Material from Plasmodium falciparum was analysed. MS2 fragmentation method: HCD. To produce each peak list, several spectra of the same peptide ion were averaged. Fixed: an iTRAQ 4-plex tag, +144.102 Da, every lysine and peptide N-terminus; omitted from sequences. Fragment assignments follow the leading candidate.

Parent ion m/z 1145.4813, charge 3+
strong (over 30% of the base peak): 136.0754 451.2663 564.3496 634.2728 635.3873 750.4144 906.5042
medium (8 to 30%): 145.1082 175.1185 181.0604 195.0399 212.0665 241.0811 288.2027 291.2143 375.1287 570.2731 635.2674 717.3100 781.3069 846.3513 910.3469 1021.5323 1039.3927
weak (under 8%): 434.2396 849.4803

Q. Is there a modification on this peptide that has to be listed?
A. Modified: yes (oxidation on M2 and oxidation on M5).

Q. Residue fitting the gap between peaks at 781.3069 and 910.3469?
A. The residue mass of glutamate (E) is 129.0426, which matches the gap of 129.0400.

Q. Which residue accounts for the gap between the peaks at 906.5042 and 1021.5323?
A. Gap: 115.0281 | Match: aspartate (D) | Residue mass: 115.0269

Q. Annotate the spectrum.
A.
635.39: y5
451.27: y3
136.08: immonium Y
750.41: y6
906.50: y8
564.35: y4
634.27: b4
288.20: y2
175.12: y1
1039.39: b7
1021.53: y9
781.31: b5
846.35: b6-CH4SO
910.35: b6
570.27: b4-CH4SO
717.31: b5-CH4SO
635.27: b4 isotope
145.11: tag ion
849.48: y7
434.24: y3-NH3

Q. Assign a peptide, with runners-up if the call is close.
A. NM[Oxidation]NNM[Oxidation]EEFYNNNYDNNTDDGVDALYLR
Probability: 0.99